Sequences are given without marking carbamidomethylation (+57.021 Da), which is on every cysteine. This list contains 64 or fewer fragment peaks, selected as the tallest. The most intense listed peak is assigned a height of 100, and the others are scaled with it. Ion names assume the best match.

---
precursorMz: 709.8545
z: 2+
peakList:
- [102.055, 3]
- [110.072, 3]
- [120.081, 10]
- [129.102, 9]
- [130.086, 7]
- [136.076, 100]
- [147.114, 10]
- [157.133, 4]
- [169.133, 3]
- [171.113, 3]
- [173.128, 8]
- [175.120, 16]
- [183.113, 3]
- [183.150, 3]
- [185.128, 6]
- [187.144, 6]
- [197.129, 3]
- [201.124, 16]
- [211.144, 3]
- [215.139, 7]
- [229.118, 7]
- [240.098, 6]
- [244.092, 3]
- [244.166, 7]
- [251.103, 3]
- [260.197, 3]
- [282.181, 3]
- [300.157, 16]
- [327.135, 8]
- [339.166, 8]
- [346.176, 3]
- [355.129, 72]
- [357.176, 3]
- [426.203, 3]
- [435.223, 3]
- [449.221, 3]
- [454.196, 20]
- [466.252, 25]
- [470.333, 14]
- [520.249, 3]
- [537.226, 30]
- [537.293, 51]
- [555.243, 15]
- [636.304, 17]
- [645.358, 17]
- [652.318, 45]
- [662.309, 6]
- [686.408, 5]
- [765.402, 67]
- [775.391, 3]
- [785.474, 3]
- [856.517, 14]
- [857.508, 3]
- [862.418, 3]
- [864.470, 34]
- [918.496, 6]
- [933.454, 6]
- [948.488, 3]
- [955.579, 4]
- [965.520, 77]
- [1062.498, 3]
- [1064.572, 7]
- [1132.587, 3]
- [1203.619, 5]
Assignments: 175.120 [y1], 466.252 [y4], 537.293 [y5], 652.318 [y6], 765.402 [y7], 864.470 [y8], 965.520 [y9], 1064.572 [y10], 355.129 [b2], 454.196 [b3], 555.243 [b4], 449.221 [y4-17], 948.488 [y9-17], 636.304 [b5-18], 327.135 [a2], 426.203 [a3], 173.128 [VT-28 internal], 183.113 [VT-18 internal], 201.124 [VT internal], 229.118 [ID internal], 300.157 [IDA internal], 110.072 [imm H], 136.076 [imm Y]
Top hit: [Formyl]-YYVTVIDAPGHR (90%)
Modified residues: formylation on the N-terminus | Calculated mass: 1417.6990 Da | Mass error: -3.2 ppm | Matched intensity: 71% | Bonds covered: 8 of 11 | Stretches of unproven order: Y1-Y2, P9-H11

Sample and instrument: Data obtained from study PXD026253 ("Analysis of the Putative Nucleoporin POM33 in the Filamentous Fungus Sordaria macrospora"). The origin of the sample is Sordaria macrospora. The study asks which proteins interact with the putative nucleoporin POM33 in Sordaria macrospora, and whether it anchors the STRIPAK complex. TagRFP-T pulldowns from a POM33-TagRFP-T complemented deletion strain were compared with a free TagRFP-T control strain, with three biological replicates in two independent experiments, followed by label-free quantification. Sample conditions: material: mycelium; medium: biomalt maize medium (BMM), liquid; time: 3 days growth; extract: anti-TagRFP-T pulldown, in-gel tryptic digest. Digestion protease: trypsin. MS/MS acquired on Q Exactive HF. Fragment m/z values are singly charged equivalents where a charge could be assigned, and as recorded otherwise.